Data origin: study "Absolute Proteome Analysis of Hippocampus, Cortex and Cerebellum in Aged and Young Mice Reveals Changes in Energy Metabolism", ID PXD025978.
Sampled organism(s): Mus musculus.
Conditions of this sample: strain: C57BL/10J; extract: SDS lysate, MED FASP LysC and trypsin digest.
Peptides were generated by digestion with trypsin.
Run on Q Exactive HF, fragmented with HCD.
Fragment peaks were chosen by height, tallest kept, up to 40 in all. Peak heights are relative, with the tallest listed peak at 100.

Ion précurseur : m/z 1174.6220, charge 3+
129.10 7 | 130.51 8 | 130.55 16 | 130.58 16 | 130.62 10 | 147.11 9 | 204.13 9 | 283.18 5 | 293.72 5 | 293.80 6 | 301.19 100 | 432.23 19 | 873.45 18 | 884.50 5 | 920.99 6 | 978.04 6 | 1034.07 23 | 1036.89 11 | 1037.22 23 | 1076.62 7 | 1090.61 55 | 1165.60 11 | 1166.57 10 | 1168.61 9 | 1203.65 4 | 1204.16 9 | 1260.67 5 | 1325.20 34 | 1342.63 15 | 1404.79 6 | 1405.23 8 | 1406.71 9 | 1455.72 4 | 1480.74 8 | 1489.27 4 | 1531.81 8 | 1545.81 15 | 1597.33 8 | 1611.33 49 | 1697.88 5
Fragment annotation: 129.10 y1-H2O; 147.11 y1; 204.13 y2; 283.18 y3-H2O; 301.19 y3; 432.23 y4; 873.45 y9; 920.99 b18^2; 1034.07 b20^2; 1090.61 b21^2; 1168.61 precursor-H2O^3; 1203.65 b23^2; 1204.16 b23^2 M+1; 1260.67 b24^2; 1325.20 b25^2; 1342.63 y13; 1455.72 y14; 1480.74 b29-NH3^2; 1489.27 b29^2; 1545.81 b30^2; 1611.33 b31^2
Top candidate: IANDIRFLGSGPRSGLGELILPENEPGSSIMPGK
Probability correct: 90%
Intensity explained: 70% | Cleavages seen: 11 of 33 | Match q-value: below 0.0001 | Precursor neutral mass: 3520.844 Da